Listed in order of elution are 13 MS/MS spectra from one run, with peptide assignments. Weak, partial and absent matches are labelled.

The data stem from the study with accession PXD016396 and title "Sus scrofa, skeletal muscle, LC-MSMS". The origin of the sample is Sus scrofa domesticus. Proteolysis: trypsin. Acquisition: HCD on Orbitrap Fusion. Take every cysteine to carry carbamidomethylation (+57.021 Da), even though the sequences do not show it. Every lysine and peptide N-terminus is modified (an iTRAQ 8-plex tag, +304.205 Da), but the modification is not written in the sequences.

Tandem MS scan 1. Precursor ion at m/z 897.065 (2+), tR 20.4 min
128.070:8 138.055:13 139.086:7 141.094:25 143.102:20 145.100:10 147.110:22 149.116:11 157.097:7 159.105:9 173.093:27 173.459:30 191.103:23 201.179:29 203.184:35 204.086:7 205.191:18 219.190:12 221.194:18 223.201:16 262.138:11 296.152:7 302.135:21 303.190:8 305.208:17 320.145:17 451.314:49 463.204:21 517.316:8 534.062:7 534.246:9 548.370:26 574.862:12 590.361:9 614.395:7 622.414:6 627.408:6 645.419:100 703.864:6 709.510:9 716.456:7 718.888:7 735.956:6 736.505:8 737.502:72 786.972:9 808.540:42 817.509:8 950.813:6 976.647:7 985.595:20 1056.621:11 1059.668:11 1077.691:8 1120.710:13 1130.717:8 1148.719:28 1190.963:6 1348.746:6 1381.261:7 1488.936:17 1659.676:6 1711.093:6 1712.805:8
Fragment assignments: 451.31 (y1), 548.37 (y2), 645.42 (y3), 716.46 (y4), 817.51 (y5), 985.60 (y7), 1056.62 (y8), 737.50 (b1), 808.54 (b2), 976.65 (b4), 1077.69 (b5), 1148.72 (b6), 574.86 (b6^2), 627.41 (y3-H2O), 1059.67 (b5-H2O), 1130.72 (b6-H2O), 614.40 (b7-H2O^2), 709.51 (a1), 173.09 (AT internal)
Rank 1: KAPATAPPK [secure]
PTMs: only the fixed ones
Explained intensity: 44%

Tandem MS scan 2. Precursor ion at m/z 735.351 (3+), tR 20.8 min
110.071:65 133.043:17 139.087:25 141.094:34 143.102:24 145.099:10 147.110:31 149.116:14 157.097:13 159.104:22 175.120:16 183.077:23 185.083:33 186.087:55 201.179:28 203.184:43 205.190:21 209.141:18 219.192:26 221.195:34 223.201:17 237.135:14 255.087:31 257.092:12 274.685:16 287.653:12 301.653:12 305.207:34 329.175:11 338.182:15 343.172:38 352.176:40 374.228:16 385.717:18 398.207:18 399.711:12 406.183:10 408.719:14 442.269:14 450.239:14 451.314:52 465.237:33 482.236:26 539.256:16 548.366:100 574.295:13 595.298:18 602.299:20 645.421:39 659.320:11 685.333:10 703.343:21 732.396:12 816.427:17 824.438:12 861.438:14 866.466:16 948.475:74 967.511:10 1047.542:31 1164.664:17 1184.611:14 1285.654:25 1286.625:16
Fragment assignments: 451.31 (y1), 548.37 (y2), 274.69 (y2^2), 866.47 (y5), 967.51 (y6), 465.24 (b1), 602.30 (b2), 301.65 (b2^2), 703.34 (b3), 352.18 (b3^2), 816.43 (b4), 408.72 (b4^2), 482.24 (b5^2), 539.26 (b6^2), 685.33 (b3-H2O), 343.17 (b3-H2O^2), 399.71 (b4-H2O^2), 574.30 (a2), 110.07 (immonium H), 133.04 (immonium C(cam))
Rank 1: CHTIM(ox)NCTGTCPK [secure]
PTMs: oxidation on M5
Explained intensity: 36%

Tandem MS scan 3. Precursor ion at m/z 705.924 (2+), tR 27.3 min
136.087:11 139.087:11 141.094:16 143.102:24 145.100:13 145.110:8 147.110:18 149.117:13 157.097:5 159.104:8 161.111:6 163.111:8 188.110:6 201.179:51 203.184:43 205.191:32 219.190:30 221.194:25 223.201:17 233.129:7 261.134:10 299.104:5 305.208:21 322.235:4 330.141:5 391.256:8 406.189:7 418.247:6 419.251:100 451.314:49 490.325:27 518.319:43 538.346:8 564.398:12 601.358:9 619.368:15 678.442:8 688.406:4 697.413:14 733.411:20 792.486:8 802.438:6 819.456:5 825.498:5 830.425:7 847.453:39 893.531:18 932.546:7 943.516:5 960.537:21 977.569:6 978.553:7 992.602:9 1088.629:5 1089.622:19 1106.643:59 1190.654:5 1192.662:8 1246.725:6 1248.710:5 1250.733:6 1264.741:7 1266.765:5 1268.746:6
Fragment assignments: 451.31 (y1), 564.40 (y2), 678.44 (y3), 792.49 (y4), 893.53 (y5), 992.60 (y6), 419.25 (b1), 518.32 (b2), 619.37 (b3), 733.41 (b4), 847.45 (b5), 960.54 (b6), 601.36 (b3-H2O), 830.43 (b5-NH3), 943.52 (b6-NH3), 391.26 (a1), 490.33 (a2), 819.46 (a5), 932.55 (a6), 697.41 (prec-NH3^2), 330.14 (TNN internal)
Rank 1: NVTNNLK [secure]
PTMs: only the fixed ones
Explained intensity: 43%

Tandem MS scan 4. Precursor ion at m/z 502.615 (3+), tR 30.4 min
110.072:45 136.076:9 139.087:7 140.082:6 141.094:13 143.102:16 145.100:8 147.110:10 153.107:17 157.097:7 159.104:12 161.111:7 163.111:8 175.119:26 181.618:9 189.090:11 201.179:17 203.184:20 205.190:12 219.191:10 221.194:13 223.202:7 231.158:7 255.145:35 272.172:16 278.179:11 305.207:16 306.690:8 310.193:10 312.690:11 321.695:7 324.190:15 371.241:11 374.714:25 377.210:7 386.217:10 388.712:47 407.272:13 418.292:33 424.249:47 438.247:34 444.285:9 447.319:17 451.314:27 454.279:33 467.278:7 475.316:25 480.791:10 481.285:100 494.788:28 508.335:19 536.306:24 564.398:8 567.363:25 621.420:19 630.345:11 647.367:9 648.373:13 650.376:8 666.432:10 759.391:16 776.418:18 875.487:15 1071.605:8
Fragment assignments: 175.12 (y1), 272.17 (y2), 371.24 (y3), 231.16 (b1^2), 647.37 (b3), 324.19 (b3^2), 776.42 (b4), 388.71 (b4^2), 875.49 (b5), 438.25 (b5^2), 494.79 (b6^2), 255.15 (y2-NH3), 454.28 (y4-CH4SO), 567.36 (y5-CH4SO), 666.43 (y6-CH4SO), 630.35 (b3-NH3), 759.39 (b4-NH3), 1071.61 (b7-CH4SO), 481.29 (prec-CH4SO^3)
Rank 1: RGEEVLM(ox)VPR [secure]
PTMs: oxidation on M7
Explained intensity: 42%

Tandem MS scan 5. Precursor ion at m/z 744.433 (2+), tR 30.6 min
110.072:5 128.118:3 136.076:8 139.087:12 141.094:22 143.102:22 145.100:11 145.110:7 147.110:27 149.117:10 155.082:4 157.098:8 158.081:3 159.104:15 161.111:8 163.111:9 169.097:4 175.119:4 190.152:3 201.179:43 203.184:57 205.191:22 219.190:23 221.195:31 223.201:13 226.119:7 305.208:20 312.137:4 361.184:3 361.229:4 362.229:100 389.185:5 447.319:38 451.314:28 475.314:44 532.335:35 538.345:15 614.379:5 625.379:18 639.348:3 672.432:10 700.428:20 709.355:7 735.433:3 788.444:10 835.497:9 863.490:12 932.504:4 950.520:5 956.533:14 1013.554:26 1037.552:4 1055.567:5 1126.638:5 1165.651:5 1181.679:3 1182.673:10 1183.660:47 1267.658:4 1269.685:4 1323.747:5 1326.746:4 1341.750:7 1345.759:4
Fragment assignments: 451.31 (y1), 538.35 (y2), 625.38 (y3), 788.44 (y4), 956.53 (y6), 1013.55 (y7), 1126.64 (y8), 362.23 (b1), 475.31 (b2), 532.34 (b3), 700.43 (b5), 863.49 (b6), 950.52 (b7), 1037.55 (b8), 932.50 (b7-H2O), 447.32 (a2), 672.43 (a5), 835.50 (a6), 735.43 (prec-H2O^2), 155.08 (GP internal), 169.10 (PA internal), 226.12 (GPA internal), 136.08 (immonium Y)
Rank 1: GIGPAYSSK [secure]
PTMs: only the fixed ones
Explained intensity: 45%

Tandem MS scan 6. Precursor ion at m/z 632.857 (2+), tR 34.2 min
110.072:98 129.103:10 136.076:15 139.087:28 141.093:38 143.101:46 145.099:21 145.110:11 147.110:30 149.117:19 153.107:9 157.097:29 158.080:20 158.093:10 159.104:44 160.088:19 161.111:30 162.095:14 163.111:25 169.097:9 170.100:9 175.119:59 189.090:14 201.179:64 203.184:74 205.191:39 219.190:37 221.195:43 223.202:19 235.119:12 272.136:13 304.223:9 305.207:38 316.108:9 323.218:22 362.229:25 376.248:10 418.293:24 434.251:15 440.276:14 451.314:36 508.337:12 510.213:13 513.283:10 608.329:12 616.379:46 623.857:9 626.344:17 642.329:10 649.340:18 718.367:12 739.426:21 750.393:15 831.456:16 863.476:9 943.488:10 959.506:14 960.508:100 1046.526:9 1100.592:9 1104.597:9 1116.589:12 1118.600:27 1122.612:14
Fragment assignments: 175.12 (y1), 616.38 (y5), 362.23 (b1), 649.34 (b4), 750.39 (b5), 863.48 (b6), 158.09 (y1-NH3), 272.14 (y2-NH3), 623.86 (prec-H2O^2)
Rank 1: GTADTLLNR [probable]
PTMs: only the fixed ones
Explained intensity: 13%

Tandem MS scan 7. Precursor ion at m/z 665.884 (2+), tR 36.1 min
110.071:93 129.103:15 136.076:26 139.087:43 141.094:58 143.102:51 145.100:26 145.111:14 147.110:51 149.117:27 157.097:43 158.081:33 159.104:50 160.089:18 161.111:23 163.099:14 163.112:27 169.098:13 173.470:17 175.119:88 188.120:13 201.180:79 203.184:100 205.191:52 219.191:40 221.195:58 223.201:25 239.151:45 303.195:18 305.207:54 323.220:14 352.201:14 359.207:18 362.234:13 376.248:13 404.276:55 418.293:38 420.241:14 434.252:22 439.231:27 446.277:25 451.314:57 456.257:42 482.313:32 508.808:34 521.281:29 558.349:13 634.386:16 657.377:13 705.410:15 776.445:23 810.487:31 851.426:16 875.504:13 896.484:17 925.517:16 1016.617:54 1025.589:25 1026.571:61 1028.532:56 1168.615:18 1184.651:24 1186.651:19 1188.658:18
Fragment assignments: 175.12 (y1), 359.21 (y3), 456.26 (y4), 810.49 (y8), 925.52 (y9), 521.28 (b2), 705.41 (b4), 776.45 (b5), 875.50 (b6), 439.23 (y4-NH3), 657.38 (prec-NH3^2)
Rank 1: TDLAAVPPSR [probable]
PTMs: only the fixed ones
Explained intensity: 15%

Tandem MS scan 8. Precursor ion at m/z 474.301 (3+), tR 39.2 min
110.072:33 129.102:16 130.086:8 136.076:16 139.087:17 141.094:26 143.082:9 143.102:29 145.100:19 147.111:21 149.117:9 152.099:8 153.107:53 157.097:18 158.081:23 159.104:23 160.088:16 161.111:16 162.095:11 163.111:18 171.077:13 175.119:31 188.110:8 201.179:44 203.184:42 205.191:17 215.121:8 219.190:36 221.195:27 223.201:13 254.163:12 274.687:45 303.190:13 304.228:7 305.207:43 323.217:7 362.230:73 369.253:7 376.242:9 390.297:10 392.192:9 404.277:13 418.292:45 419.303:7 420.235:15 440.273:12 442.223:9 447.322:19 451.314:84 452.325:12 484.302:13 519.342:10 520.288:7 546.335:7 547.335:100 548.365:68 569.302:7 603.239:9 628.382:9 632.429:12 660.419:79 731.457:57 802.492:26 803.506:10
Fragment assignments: 451.31 (y1), 548.37 (y2), 274.69 (y2^2), 418.29 (b1), 547.34 (b2), 660.42 (b3), 731.46 (b4), 802.49 (b5), 390.30 (a1), 519.34 (a2), 632.43 (a3)
Rank 1: LELAAAPK [secure]
PTMs: only the fixed ones
Explained intensity: 36%

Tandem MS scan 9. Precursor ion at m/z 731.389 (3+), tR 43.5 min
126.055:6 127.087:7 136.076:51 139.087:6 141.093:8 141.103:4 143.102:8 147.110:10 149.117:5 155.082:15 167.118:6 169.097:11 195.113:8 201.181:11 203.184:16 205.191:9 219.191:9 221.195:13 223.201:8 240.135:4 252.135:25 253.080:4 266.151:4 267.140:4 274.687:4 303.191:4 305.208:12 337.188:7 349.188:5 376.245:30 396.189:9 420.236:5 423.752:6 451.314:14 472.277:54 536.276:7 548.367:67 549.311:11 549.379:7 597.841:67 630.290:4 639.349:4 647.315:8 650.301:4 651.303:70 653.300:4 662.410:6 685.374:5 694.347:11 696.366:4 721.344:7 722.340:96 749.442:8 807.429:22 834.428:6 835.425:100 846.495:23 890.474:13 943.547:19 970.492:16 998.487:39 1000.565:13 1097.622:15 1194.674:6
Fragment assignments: 451.31 (y1), 548.37 (y2), 274.69 (y2^2), 662.41 (y3), 749.44 (y4), 846.50 (y5), 423.75 (y5^2), 943.55 (y6), 472.28 (y6^2), 1000.57 (y7), 1097.62 (y8), 549.31 (y8^2), 1194.67 (y9), 597.84 (y9^2), 376.25 (b1), 536.28 (b2), 651.30 (b3), 722.34 (b4), 835.43 (b5), 998.49 (b6), 694.35 (a4), 807.43 (a5), 970.49 (a6), 127.09 (PG-CO internal), 155.08 (PG internal), 167.12 (PP-CO internal), 195.11 (PP internal), 252.14 (PPG internal), 349.19 (PPGP internal), 396.19 (PPSN internal), 136.08 (immonium Y)
Rank 1: ACDALYPPGPPSNPK [secure]
PTMs: only the fixed ones
Explained intensity: 78%

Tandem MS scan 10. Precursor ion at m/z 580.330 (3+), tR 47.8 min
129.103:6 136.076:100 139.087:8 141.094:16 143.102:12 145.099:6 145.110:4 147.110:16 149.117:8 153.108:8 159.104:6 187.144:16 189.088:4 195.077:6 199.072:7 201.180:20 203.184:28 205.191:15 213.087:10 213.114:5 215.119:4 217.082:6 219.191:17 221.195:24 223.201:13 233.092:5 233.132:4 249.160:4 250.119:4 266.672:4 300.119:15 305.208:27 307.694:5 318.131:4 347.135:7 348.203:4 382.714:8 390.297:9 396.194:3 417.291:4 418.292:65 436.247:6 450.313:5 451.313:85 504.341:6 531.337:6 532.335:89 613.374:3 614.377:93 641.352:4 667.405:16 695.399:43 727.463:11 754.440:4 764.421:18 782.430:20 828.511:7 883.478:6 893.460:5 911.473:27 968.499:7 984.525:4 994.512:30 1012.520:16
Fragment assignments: 451.31 (y1), 614.38 (y2), 307.69 (y2^2), 727.46 (y3), 828.51 (y4), 418.29 (b1), 532.34 (b2), 695.40 (b3), 782.43 (b4), 911.47 (b5), 1012.52 (b6), 764.42 (b4-H2O), 893.46 (b5-H2O), 994.51 (b6-H2O), 390.30 (a1), 504.34 (a2), 667.41 (a3), 754.44 (a4), 883.48 (a5), 984.53 (a6), 189.09 (SE-CO internal), 199.07 (SE-H2O internal), 217.08 (SE internal), 300.12 (SET-H2O internal), 318.13 (SET internal), 136.08 (immonium Y)
Rank 1: LNYSETLYK [uncertain]; alternatively INYSETLYK [uncertain]
Mass alone cannot separate the I and L versions.

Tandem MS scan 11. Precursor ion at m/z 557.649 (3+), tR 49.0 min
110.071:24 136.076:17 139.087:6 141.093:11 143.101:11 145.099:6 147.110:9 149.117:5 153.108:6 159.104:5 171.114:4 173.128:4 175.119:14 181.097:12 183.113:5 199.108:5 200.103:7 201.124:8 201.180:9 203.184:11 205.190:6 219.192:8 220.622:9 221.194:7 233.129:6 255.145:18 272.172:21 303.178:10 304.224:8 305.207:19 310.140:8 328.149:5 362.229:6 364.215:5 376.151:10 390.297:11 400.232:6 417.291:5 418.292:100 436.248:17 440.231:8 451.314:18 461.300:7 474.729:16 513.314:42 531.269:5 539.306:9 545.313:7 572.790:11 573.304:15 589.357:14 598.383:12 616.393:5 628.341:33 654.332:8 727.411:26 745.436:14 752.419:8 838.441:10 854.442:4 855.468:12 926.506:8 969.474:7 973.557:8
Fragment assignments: 175.12 (y1), 272.17 (y2), 400.23 (y3), 513.31 (y4), 628.34 (y5), 727.41 (y6), 855.47 (y7), 926.51 (y8), 418.29 (b1), 616.39 (b3), 745.44 (b4), 255.15 (y2-NH3), 838.44 (y7-NH3), 598.38 (b3-H2O), 171.11 (PT-CO internal), 181.10 (PT-H2O internal), 199.11 (PT internal), 200.10 (AQ internal), 310.14 (PTE-H2O internal), 328.15 (PTE internal)
Rank 1: LPTEAQVDLQPR [secure]
PTMs: only the fixed ones
Explained intensity: 47%
Probable second peptide in the scan: MHPYDLTVDSLDVHAGR (4+, m/z 558.29): 303.18 (y3), 539.31 (y5), 654.33 (y6), 969.47 (y9)

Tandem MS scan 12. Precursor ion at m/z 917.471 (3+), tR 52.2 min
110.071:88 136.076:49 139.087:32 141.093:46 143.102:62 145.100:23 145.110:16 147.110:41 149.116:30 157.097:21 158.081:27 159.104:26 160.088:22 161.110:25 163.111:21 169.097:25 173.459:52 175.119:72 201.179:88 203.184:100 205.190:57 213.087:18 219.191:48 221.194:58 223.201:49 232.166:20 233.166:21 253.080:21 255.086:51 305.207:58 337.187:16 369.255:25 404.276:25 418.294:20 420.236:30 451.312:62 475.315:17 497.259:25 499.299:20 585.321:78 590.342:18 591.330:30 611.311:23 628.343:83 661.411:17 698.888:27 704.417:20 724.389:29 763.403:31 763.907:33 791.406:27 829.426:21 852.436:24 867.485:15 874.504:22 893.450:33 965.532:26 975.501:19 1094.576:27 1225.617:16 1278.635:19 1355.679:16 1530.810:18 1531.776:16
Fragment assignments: 175.12 (y1), 497.26 (y4), 611.31 (y5), 724.39 (y6), 852.44 (y7), 965.53 (y8), 1094.58 (y9), 1225.62 (y10), 791.41 (y13^2), 369.26 (b1^2), 499.30 (b3^2), 585.32 (b5^2), 698.89 (b7^2), 763.40 (b8^2), 893.45 (b10^2), 110.07 (immonium H), 763.91 (b8^2 13C)
Rank 1: KMEGDLNEMEIQLNHANR [secure]
PTMs: only the fixed ones
Explained intensity: 27%

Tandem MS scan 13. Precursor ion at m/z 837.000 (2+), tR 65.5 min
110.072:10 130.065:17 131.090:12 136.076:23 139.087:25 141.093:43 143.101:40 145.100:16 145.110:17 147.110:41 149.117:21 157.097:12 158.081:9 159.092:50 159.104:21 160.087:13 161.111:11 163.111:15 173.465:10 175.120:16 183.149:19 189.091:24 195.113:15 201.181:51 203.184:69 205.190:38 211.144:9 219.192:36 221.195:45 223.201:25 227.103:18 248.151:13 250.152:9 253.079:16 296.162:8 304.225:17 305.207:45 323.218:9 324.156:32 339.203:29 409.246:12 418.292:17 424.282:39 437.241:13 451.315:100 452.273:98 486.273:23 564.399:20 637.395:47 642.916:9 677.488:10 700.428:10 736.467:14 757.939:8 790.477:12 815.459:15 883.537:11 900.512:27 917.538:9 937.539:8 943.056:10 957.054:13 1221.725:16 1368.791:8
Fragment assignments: 451.32 (y1), 637.40 (y2), 736.47 (y3), 883.54 (y4), 1221.73 (y7), 452.27 (b1), 790.48 (b4), 937.54 (b5), 424.28 (a1), 339.20 (PIQ internal), 486.27 (PIQF internal), 159.09 (immonium W)
Rank 1: FPIQFVWK [secure]
PTMs: only the fixed ones
Explained intensity: 30%